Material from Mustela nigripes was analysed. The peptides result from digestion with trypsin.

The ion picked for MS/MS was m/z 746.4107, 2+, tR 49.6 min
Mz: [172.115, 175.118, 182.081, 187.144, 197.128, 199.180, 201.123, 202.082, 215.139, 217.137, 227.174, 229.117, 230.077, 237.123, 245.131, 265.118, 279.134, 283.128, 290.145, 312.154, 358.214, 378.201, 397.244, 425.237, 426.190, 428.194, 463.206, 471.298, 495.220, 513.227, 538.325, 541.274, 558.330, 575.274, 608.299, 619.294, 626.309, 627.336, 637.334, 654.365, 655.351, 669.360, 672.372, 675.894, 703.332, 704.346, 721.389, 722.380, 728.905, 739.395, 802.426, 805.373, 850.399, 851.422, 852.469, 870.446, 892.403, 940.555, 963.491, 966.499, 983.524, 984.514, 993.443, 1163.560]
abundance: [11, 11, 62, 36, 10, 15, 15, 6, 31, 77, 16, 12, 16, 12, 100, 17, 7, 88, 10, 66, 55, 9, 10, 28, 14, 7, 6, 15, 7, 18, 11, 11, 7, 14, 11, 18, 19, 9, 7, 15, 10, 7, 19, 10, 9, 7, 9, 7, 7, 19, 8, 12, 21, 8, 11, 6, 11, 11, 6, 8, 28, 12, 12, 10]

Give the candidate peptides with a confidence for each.
MLIISNPVDILTY
Reliability: 99%
Alternatives: n/a

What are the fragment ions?
182.08 -> y1 +Y, 283.13 -> y2 +T, 245.13 -> b2 +ML, 358.21 -> b3 +I, 471.30 -> b4 +I, 558.33 -> b5 +S, 672.37 -> b6 +N, 983.52 -> b9 +PVD, 265.12 -> y2-H2O, 378.20 -> y3-H2O, 802.43 -> y7-H2O, 654.37 -> b6-H2O, 655.35 -> b6-NH3, 966.50 -> b9-NH3, 217.14 -> a2, 187.14 -> LT-CO internal, 197.13 -> PV internal, 199.18 -> LI-CO internal, 201.12 -> IS internal, 202.08 -> SN internal, 215.14 -> LT internal, 227.17 -> LI internal, 229.12 -> DI internal, 312.15 -> PVD internal, 425.24 -> PVDI internal, 538.33 -> PVDIL internal

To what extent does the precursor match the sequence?
The error is +0.9 ppm, given a calculated m/z of 746.4100.

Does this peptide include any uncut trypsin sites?
None present.

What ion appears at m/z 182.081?
The peak at m/z 182.081 is assigned to y1, which represents the last residue (Y), charge 1+.